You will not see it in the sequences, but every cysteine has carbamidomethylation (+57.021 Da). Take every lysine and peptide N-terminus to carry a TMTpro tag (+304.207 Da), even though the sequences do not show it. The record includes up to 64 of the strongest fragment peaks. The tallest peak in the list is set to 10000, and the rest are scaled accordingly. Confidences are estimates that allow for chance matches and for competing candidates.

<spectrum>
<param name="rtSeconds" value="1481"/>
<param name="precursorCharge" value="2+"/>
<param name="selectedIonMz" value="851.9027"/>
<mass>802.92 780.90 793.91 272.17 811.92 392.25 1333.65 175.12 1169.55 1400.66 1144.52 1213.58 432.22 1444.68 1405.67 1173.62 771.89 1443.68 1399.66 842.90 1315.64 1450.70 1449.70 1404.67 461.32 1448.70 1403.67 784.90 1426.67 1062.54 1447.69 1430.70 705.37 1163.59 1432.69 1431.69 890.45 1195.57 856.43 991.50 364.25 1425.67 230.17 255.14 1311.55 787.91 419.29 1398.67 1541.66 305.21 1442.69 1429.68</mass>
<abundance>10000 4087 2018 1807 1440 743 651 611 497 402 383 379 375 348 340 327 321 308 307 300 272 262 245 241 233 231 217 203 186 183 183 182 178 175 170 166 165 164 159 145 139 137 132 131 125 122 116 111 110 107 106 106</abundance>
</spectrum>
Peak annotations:
  175.12 y1
  272.17 y2
  1311.55 y12
  392.25 b1
  705.37 b4
  890.45 b6
  991.50 b7
  1062.54 b8
  1163.59 b9
  255.14 y2-17
  1213.58 y12-98
  1333.65 b11-98
  1430.70 b12-98
  364.25 a1
  802.92 prec-98(2+)
  842.90 prec-18(2+)
  305.21 intact tag
Matches: {"SPSEGQTATTS(ph)PR": "95%"}
Modified residues: phosphorylation on S11
Precursor mass error: +0.8 ppm
Share of listed intensity explained: 52%
Bonds covered: 8 of 12
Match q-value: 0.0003

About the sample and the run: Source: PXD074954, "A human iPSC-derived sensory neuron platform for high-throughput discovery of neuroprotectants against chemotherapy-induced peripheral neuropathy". The biological source of the sample is Homo sapiens. Experimental condition: run type: fraction series; extract: Fe-NTA phosphopeptide enrichment; fraction: 7. Proteins were subjected to digestion with trypsin. Instrument: Orbitrap Ascend; fragmentation: HCD.